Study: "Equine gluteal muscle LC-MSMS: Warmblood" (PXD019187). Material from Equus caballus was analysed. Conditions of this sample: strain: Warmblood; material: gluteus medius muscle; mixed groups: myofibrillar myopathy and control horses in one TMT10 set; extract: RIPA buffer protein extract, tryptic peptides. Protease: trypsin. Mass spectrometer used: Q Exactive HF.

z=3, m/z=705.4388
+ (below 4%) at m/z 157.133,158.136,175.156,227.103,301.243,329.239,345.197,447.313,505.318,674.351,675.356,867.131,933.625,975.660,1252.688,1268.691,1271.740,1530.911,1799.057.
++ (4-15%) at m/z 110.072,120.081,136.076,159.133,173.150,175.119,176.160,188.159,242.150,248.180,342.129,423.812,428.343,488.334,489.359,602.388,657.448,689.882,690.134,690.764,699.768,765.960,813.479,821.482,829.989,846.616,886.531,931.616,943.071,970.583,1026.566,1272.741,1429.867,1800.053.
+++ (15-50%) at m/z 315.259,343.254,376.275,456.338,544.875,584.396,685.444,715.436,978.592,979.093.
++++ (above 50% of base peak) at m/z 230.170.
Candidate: [TMT6plex]-LIQTPEDLEK[TMT6plex]LK[TMT6plex] [almost certain, 99%]
Modified residues: a TMT 6/10/11-plex tag on the N-terminus, a TMT 6/10/11-plex tag on K10 and a TMT 6/10/11-plex tag on K12 | Theoretical neutral mass: 2113.2967 Da | Mass error: -1.0 ppm | Bonds covered: 10 of 11 | Order taken from the database: P5-E6
Fragment ions:
  227.10 int PE
  230.17 intact tag
  242.15 int IQ
  315.26 a1
  342.13 int PED
  343.25 b1
  376.28 y1
  423.81 y3^2
  428.34 a2
  456.34 b2
  488.33 y4^2
  489.36 y2
  544.88 y5^2
  584.40 b3
  602.39 y6^2
  657.45 a4
  685.44 b4
  699.77 p-NH3^3
  715.44 y8^2
  765.96 y9^2
  813.48 b10^2
  821.48 y10-NH3^2
  829.99 y10^2
  846.62 y3
  886.53 y11^2
  975.66 y4
  1026.57 b7
  1268.69 b9
  1429.87 y8
  1530.91 y9